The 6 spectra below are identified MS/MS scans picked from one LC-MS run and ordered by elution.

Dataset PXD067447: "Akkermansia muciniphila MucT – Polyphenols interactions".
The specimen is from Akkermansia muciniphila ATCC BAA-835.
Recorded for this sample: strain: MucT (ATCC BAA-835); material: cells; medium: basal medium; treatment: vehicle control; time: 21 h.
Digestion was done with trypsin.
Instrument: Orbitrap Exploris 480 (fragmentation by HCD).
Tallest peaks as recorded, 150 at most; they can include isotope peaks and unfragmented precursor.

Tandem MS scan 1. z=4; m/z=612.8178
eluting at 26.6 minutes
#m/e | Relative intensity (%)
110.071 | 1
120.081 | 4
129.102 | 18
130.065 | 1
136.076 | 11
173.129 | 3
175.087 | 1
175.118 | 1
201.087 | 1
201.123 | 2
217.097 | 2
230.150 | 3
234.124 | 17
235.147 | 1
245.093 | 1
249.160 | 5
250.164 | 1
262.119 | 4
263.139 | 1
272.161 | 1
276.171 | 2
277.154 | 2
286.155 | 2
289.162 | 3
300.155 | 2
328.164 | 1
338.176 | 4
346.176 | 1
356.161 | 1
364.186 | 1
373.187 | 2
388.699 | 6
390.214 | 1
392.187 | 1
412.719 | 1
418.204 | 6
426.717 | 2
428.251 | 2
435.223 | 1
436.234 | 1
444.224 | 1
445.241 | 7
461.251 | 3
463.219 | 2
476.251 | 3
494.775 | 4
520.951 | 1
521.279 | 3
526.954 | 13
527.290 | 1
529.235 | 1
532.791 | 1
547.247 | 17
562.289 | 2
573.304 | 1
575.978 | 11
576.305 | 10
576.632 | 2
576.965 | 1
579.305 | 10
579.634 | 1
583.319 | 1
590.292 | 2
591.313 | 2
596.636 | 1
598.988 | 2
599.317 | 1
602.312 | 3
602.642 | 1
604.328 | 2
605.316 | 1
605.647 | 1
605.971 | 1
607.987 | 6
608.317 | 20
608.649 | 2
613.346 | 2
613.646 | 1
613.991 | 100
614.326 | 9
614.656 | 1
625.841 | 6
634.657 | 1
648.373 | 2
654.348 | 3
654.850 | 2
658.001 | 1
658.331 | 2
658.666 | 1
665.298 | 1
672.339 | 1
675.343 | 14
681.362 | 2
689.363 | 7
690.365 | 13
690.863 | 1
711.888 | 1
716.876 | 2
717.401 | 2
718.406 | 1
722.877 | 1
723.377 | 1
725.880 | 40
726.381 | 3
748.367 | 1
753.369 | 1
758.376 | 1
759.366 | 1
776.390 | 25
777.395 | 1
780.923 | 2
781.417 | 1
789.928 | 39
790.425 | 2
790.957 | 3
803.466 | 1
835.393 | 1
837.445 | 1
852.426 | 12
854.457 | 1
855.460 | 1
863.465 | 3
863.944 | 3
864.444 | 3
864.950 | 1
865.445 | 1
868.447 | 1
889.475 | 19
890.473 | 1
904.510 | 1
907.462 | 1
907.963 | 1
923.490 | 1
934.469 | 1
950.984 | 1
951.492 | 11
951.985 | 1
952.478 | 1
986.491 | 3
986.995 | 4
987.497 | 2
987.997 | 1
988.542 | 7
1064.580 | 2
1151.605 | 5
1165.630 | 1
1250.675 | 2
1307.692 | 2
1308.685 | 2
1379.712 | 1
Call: LYSIASSPNAHPEQVHLCVGAVR 99%
Modified residues: none; Species: Akkermansia muciniphila; Residues whose order the peaks leave open: L1-Y2, P8-A10, P12-Q14, C18-V22
Identified fragments: 175.118 y1; 604.328 y6; 717.401 y7; 854.457 y8; 1307.692 y12; 654.348 y12^2+; 722.877 y13^2+; 863.944 y16^2+; 576.305 y16^3+; 907.462 y17^2+; 605.316 y17^3+; 950.984 y18^2+; 986.491 y19^2+; 658.001 y19^3+; 277.154 b2; 364.186 b3; 748.367 b14^2+; 837.445 y8-NH3; 1064.580 y10-NH3; 532.791 y10-NH3^2+; 346.176 b3-H2O; 562.289 b11-H2O^2+; 249.160 a2; 608.317 parent-H2O^4+; 110.071 Imm-H; 136.076 Imm-Y; 250.164 a2 isotope; 605.647 y17^3+ isotope; 654.850 y12^2+ isotope; 658.331 y19^3+ isotope; 658.666 y19^3+ 2nd isotope; 718.406 y7 isotope; 723.377 y13^2+ isotope; 855.460 y8 isotope; 864.444 y16^2+ isotope; 864.950 y16^2+ 2nd isotope; 865.445 y16^2+ 3rd isotope; 907.963 y17^2+ isotope; 986.995 y19^2+ isotope; 987.497 y19^2+ 2nd isotope; 987.997 y19^2+ 3rd isotope; 1308.685 y12 isotope

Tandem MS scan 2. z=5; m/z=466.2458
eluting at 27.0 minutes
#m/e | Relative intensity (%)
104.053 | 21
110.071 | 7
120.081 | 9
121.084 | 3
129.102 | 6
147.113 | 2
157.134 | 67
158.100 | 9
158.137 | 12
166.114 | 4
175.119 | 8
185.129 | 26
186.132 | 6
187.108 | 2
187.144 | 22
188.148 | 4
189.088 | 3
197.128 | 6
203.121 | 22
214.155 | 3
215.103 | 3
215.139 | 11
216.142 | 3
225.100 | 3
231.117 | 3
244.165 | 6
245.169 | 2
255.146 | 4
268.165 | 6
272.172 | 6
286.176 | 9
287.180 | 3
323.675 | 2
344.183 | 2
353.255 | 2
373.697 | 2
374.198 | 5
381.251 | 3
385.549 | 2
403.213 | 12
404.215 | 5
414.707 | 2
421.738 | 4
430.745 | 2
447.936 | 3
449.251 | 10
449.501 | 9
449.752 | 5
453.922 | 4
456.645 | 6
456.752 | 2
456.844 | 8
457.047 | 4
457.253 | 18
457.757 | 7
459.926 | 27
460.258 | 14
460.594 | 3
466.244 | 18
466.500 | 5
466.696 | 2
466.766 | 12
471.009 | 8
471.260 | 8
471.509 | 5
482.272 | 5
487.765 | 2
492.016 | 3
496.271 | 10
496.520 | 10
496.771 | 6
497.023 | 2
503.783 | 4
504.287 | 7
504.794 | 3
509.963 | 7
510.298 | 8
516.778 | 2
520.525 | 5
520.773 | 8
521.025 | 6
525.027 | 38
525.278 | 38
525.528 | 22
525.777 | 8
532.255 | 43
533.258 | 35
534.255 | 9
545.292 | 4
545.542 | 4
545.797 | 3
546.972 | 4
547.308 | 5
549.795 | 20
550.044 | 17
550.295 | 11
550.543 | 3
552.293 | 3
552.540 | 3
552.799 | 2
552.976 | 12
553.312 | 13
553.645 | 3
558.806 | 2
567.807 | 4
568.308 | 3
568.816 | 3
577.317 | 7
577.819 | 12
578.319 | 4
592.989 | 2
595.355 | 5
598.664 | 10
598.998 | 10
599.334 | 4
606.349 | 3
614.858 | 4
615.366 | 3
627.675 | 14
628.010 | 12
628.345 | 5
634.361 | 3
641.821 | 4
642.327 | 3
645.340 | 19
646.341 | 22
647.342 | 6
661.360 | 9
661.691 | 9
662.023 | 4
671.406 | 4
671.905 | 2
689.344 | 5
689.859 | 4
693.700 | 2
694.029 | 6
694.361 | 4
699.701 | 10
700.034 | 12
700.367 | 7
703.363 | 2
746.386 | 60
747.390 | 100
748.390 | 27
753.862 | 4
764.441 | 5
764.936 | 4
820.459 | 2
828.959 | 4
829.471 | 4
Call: MVDTSHEWIIERTGIVERR 99%
Modified residues: none; Species: Akkermansia muciniphila; Residues whose order the peaks leave open: M1-V2, I10-E17
Identified fragments: 175.119 y1; 166.114 y2^2+; 614.858 y10^2+; 671.406 y11^2+; 447.936 y11^3+; 764.441 y12^2+; 509.963 y12^3+; 828.959 y13^2+; 552.976 y13^3+; 598.664 y14^3+; 627.675 y15^3+; 661.360 y16^3+; 699.701 y17^3+; 231.117 b2; 549.795 y9-NH3^2+; 606.349 y10-NH3^2+; 820.459 y13-NH3^2+; 203.121 a2; 466.244 parent^5+; 104.053 Imm-M; 110.071 Imm-H; 510.298 y12^3+ isotope; 550.295 y9-NH3^2+ isotope; 553.312 y13^3+ isotope; 553.645 y13^3+ 2nd isotope; 598.998 y14^3+ isotope; 599.334 y14^3+ 2nd isotope; 628.010 y15^3+ isotope; 628.345 y15^3+ 2nd isotope; 661.691 y16^3+ isotope; 662.023 y16^3+ 2nd isotope; 671.905 y11^2+ isotope; 700.034 y17^3+ isotope; 700.367 y17^3+ 2nd isotope
Likely co-fragmented peptide: AITIEMPR (2+), giving 185.129 b2; 272.172 y2; 286.176 b3; 403.213 y3; 532.255 y4; 645.340 y5; 746.386 y6

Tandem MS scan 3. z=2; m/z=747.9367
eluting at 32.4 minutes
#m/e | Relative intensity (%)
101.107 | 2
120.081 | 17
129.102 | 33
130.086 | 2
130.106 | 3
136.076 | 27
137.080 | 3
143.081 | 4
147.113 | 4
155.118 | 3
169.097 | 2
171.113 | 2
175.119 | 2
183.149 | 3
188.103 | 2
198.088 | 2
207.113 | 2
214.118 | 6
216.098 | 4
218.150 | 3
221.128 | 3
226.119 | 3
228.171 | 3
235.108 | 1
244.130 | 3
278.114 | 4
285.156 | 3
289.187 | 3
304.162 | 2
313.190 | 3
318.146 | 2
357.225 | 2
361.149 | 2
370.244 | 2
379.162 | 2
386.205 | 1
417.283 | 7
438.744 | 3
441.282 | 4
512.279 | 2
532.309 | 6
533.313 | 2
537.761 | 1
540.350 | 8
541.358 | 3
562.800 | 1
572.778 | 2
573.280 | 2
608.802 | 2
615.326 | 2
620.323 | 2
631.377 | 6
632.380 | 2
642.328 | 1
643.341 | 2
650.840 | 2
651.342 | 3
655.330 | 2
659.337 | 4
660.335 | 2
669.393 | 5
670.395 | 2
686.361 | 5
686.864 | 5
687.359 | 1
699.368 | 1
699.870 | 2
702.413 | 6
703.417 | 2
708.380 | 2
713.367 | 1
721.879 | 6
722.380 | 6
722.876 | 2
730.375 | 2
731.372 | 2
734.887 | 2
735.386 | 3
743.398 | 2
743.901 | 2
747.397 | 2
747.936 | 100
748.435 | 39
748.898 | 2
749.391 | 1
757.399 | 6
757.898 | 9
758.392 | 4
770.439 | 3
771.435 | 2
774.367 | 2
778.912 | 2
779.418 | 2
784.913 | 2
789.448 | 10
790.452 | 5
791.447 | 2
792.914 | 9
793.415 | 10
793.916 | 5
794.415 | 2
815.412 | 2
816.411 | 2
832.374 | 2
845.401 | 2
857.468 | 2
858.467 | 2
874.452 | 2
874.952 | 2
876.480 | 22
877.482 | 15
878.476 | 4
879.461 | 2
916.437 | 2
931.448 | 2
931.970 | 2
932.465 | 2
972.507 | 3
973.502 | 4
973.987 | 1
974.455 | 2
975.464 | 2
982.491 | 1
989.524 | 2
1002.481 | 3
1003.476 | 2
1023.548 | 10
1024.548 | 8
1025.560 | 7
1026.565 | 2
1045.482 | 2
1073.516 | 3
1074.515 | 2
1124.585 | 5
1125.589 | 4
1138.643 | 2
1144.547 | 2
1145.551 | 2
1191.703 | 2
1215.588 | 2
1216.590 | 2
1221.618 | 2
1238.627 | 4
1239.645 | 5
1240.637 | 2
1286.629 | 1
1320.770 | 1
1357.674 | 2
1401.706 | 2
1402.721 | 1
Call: SIRLPIPALTEER 90%
Modified residues: none; Species: Akkermansia muciniphila; Residues whose order the peaks leave open: S1-R3, L4-I6, P7-E11
Identified fragments: 175.119 y1; 304.162 y2; 815.412 y7; 1138.643 y10; 357.225 b3; 1191.703 b11; 1320.770 b12; 747.936 parent^2+; 748.435 parent^2+ isotope; 816.411 y7 isotope
Likely co-fragmented peptide: KVAAAVETSDKEAAAAAYNTFSSAVDKAAK (4+), giving 147.113 y1; 218.150 y2; 228.171 b2; 289.187 y3; 370.244 b4; 417.283 y4; 441.282 b5; 532.309 y5; 540.350 b6; 631.377 y6; 669.393 b7; 702.413 y7; 770.439 b8; 789.448 y8; 857.468 b9; 876.480 y9; 1023.548 y10; 1401.706 y13

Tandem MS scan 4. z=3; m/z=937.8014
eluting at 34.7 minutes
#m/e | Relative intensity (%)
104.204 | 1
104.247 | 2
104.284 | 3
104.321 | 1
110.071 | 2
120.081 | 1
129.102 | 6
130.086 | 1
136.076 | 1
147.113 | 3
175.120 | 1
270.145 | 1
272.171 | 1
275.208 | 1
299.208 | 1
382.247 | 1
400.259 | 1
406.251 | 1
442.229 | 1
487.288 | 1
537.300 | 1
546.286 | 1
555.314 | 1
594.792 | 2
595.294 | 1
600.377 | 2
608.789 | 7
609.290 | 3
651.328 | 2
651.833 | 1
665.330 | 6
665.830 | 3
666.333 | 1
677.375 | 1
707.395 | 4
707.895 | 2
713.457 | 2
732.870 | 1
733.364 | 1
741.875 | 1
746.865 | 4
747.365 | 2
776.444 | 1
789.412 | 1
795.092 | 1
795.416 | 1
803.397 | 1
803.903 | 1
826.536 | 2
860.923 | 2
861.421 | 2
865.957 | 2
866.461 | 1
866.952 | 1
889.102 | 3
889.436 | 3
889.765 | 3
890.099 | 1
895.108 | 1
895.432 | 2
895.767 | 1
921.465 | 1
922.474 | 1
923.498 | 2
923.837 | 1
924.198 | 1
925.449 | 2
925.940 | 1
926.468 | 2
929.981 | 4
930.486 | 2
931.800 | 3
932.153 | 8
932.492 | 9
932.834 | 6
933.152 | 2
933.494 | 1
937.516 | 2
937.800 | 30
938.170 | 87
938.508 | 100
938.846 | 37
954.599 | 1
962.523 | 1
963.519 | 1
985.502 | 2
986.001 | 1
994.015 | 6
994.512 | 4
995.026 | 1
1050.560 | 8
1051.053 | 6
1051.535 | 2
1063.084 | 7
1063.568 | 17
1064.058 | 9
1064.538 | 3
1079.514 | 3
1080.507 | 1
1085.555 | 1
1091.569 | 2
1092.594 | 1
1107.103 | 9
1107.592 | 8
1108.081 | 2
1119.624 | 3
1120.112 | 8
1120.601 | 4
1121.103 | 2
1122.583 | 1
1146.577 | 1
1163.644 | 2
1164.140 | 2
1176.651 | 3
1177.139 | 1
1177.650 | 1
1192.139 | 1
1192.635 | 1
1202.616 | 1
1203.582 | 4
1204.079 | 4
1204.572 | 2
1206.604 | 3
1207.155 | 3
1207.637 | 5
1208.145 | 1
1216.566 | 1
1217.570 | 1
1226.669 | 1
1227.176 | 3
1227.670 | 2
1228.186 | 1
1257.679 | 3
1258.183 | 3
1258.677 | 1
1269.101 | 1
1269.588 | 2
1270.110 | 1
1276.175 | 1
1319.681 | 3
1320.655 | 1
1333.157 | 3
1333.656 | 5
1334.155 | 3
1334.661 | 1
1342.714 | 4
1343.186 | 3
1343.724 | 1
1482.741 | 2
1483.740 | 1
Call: SSSFNTGRIEHLYLDEWVRDMKK 99%
Modified residues: none; Species: Akkermansia muciniphila; Residues whose order the peaks leave open: S1-E10, R19-D20
Identified fragments: 147.113 y1; 275.208 y2; 406.251 y3; 677.375 y5; 776.444 y6; 962.523 y7; 1091.569 y8; 546.286 y8^2+; 1206.604 y9; 1319.681 y10; 1482.741 y11; 741.875 y11^2+; 1079.514 b10; 1216.566 b11; 608.789 b11^2+; 665.330 b12^2+; 746.865 b13^2+; 803.397 b14^2+; 860.923 b15^2+; 925.449 b16^2+; 1203.582 b20^2+; 1269.101 b21^2+; 1333.157 b22^2+; 129.102 y1-H2O; 130.086 y1-NH3; 594.792 y9-H2O^2+; 651.328 y10-H2O^2+; 732.870 y11-H2O^2+; 789.412 y12-H2O^2+; 1085.555 y17-H2O^2+; 931.800 parent-H2O^3+; 937.800 parent^3+; 110.071 Imm-H; 120.081 Imm-F; 136.076 Imm-Y; 595.294 y9-H2O^2+ isotope; 609.290 b11^2+ isotope; 651.833 y10-H2O^2+ isotope; 665.830 b12^2+ isotope; 666.333 b12^2+ 2nd isotope; 747.365 b13^2+ isotope; 803.903 b14^2+ isotope; 861.421 b15^2+ isotope; 963.519 y7 isotope; 1204.079 b20^2+ isotope; 1204.572 b20^2+ 2nd isotope; 1217.570 b11 isotope; 1333.656 b22^2+ isotope; 1334.155 b22^2+ 2nd isotope; 1334.661 b22^2+ 3rd isotope; 1483.740 y11 isotope
Likely co-fragmented peptide: KGLTSILLQQTTDTTGIIRPLGENSR (3+), giving 175.120 y1; 299.208 b3; 400.259 b4; 487.288 b5; 600.377 b6; 713.457 b7; 826.536 b8; 954.599 b9

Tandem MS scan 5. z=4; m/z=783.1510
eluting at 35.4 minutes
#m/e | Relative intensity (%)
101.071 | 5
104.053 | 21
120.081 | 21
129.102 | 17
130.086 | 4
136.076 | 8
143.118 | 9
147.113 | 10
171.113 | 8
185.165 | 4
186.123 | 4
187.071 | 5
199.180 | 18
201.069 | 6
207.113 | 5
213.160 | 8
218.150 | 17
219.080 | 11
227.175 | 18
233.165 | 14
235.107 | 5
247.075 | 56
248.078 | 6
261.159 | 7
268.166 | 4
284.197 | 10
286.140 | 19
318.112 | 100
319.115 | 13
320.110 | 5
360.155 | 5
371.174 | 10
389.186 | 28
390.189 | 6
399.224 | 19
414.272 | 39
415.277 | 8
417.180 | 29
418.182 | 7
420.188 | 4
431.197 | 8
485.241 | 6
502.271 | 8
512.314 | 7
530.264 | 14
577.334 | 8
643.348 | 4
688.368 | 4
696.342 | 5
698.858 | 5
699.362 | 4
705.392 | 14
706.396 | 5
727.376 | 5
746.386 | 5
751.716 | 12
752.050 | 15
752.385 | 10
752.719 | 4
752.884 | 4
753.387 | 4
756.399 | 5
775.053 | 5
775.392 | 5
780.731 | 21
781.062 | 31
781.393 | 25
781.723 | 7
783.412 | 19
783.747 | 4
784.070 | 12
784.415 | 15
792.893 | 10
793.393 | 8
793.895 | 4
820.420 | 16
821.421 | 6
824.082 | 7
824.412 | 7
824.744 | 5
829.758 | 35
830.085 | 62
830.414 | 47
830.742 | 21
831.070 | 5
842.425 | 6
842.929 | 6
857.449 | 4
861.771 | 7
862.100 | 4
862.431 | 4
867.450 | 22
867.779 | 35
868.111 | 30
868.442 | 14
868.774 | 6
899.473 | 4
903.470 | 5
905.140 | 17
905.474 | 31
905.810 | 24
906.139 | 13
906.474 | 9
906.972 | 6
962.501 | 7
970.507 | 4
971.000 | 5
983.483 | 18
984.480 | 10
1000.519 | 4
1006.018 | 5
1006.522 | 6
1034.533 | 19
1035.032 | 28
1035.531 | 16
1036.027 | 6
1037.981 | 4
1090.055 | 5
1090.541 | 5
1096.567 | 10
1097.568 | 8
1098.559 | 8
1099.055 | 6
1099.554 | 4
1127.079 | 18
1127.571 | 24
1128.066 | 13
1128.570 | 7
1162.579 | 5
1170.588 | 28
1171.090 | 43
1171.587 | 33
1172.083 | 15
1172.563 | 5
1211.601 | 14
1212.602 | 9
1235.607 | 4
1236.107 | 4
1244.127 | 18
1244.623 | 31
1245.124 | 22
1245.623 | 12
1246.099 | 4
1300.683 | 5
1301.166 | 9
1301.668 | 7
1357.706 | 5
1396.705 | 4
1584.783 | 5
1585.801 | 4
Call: MDAVLLFSGQGAQKVGMGKDLYDQYPVAK 99%
Modified residues: none; Species: Akkermansia muciniphila; Residues whose order the peaks leave open: M1-D2, G9-Q10, Q13-K14, G16-M17, G18-K19, P26-V27
Identified fragments: 147.113 y1; 218.150 y2; 414.272 y4; 577.334 y5; 705.392 y6; 820.420 y7; 983.483 y8; 1096.567 y9; 1211.601 y10; 1396.705 y12; 698.858 y12^2+; 1584.783 y14; 792.893 y14^2+; 842.425 y15^2+; 970.507 y17^2+; 1006.018 y18^2+; 1034.533 y19^2+; 1127.079 y21^2+; 751.716 y21^3+; 1170.588 y22^2+; 780.731 y22^3+; 1244.127 y23^2+; 829.758 y23^3+; 905.140 y25^3+; 247.075 b2; 318.112 b3; 417.180 b4; 530.264 b5; 643.348 b6; 129.102 y1-H2O; 130.086 y1-NH3; 688.368 y6-NH3; 1090.055 y20-NH3^2+; 1235.607 y23-NH3^2+; 219.080 a2; 389.186 a4; 502.271 a5; 143.118 AV-CO internal; 171.113 AV internal; 185.165 VL-CO internal; 186.123 GK internal; 187.071 DA internal; 199.180 LL-CO internal; 207.113 FS-CO internal; 213.160 VL internal; 227.175 LL internal; 233.165 LF-CO internal; 235.107 FS internal; 261.159 LF internal; 268.166 PVA internal; 284.197 AVL internal; 286.140 DAV internal; 399.224 DAVL internal; 420.188 FSGQ internal; 101.071 Imm-Q; 104.053 Imm-M; 120.081 Imm-F; 136.076 Imm-Y; 248.078 b2 isotope; 319.115 b3 isotope; 390.189 a4 isotope; 415.277 y4 isotope; 418.182 b4 isotope; 699.362 y12^2+ isotope; 706.396 y6 isotope; 752.050 y21^3+ isotope; 752.385 y21^3+ 2nd isotope; 752.719 y21^3+ 3rd isotope; 781.062 y22^3+ isotope; 781.393 y22^3+ 2nd isotope; 781.723 y22^3+ 3rd isotope; 793.393 y14^2+ isotope; 793.895 y14^2+ 2nd isotope; 821.421 y7 isotope; 830.085 y23^3+ isotope; 830.414 y23^3+ 2nd isotope; 830.742 y23^3+ 3rd isotope; 842.929 y15^2+ isotope; 905.474 y25^3+ isotope; 905.810 y25^3+ 2nd isotope; 906.139 y25^3+ 3rd isotope; 971.000 y17^2+ isotope; 984.480 y8 isotope; 1006.522 y18^2+ isotope; 1035.032 y19^2+ isotope; 1035.531 y19^2+ 2nd isotope; 1036.027 y19^2+ 3rd isotope; 1097.568 y9 isotope; 1127.571 y21^2+ isotope; 1128.066 y21^2+ 2nd isotope; 1128.570 y21^2+ 3rd isotope; 1171.090 y22^2+ isotope; 1171.587 y22^2+ 2nd isotope; 1172.083 y22^2+ 3rd isotope; 1212.602 y10 isotope; 1236.107 y23-NH3^2+ isotope; 1244.623 y23^2+ isotope; 1245.124 y23^2+ 2nd isotope; 1245.623 y23^2+ 3rd isotope

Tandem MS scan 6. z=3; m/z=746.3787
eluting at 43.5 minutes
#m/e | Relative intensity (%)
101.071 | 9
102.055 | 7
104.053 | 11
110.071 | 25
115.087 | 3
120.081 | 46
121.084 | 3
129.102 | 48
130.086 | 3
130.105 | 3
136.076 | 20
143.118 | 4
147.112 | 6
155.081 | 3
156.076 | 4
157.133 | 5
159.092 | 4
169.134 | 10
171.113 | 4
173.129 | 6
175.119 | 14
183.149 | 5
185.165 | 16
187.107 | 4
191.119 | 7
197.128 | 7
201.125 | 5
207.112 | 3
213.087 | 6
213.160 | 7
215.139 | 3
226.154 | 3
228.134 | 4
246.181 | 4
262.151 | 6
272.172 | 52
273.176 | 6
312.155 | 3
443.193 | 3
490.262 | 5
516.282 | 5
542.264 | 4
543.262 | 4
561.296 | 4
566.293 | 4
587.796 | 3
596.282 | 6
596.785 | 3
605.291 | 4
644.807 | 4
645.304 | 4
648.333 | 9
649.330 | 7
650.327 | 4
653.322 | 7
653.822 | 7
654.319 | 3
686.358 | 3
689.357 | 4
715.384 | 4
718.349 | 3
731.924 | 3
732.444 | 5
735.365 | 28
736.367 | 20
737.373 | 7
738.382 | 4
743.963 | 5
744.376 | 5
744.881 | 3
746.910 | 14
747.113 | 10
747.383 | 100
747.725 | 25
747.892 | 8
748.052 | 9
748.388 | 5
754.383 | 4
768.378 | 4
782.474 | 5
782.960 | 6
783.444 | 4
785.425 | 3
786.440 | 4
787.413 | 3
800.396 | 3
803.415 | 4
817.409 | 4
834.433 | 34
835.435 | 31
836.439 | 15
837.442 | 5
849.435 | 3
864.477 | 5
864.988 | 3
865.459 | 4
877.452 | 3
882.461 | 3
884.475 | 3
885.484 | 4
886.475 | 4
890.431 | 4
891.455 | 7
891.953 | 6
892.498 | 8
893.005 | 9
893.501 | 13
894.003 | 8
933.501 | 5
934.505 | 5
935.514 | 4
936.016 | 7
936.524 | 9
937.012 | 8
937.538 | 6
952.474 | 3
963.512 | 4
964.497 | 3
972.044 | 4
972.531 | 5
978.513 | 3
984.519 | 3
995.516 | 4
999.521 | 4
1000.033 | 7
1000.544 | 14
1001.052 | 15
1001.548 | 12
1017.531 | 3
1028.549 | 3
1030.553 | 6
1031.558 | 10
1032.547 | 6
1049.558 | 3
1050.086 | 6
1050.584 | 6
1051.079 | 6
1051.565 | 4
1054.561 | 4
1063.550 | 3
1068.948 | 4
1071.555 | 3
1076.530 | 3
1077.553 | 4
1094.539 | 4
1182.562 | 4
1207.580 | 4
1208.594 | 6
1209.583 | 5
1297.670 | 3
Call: MPDVVKFFENPVVSSAVESR 99%
Modified residues: none; Species: Akkermansia muciniphila; Residues whose order the peaks leave open: M1-V4, K6-F8, E9-N10, V17-E18
Identified fragments: 175.119 y1; 262.151 y2; 490.262 y4; 561.296 y5; 648.333 y6; 735.365 y7; 834.433 y8; 933.501 y9; 1030.553 y10; 443.193 b4; 542.264 b5; 964.497 b8; 1207.580 b10; 817.409 y8-NH3; 800.396 b7-NH3; 312.155 PDV internal; 102.055 Imm-E; 104.053 Imm-M; 120.081 Imm-F; 121.084 Imm-F isotope; 649.330 y6 isotope; 650.327 y6 2nd isotope; 736.367 y7 isotope; 737.373 y7 2nd isotope; 738.382 y7 3rd isotope; 835.435 y8 isotope; 836.439 y8 2nd isotope; 837.442 y8 3rd isotope; 934.505 y9 isotope; 935.514 y9 2nd isotope